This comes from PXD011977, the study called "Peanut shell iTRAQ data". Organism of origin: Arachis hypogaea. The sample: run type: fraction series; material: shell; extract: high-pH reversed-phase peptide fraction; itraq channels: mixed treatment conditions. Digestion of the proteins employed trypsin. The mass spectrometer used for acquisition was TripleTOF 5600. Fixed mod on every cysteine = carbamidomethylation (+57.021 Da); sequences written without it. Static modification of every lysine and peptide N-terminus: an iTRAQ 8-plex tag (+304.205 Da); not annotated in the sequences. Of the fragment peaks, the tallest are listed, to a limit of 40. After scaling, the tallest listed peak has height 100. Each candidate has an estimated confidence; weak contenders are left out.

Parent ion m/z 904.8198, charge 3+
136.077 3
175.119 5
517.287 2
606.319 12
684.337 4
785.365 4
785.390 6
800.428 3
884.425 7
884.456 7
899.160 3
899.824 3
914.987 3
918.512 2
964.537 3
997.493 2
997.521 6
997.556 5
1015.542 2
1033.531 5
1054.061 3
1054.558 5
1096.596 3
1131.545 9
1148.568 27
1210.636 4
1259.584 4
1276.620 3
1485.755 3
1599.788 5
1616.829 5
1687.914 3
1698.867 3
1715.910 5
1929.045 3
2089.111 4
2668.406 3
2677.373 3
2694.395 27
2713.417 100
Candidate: WDRRDDQILNVLVTYTASSR
ID confidence: 0.99
Modifications: only the fixed ones
Formula: C111[13C]7H190N35[15N]O37
Share of listed intensity explained: 48%
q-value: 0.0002
Measured neutral mass: 2711.438 Da
Fragment ions: 1148.57 b6, 606.32 b2, 1131.55 b6-NH3, 884.46 y8, 997.52 y9, 785.39 y7, 1599.79 b10-NH3, 1033.53 b5, 1616.83 b10, 1054.56 y18(2+) isotope, 1715.91 b11, 175.12 y1, 1210.64 y11, 2089.11 y18-H2O, 1259.58 b7-NH3, 684.34 y6, 1276.62 b7, 1687.91 a11, 964.54 b13(2+), 1054.06 y18(2+), 914.99 b12(2+), 1485.76 b9-NH3, 136.08 immonium Y, 1096.60 y10, 1698.87 b11-NH3, 800.43 b10-NH3(2+), 517.29 b5(2+), 918.51 b4, 1015.54 b5-H2O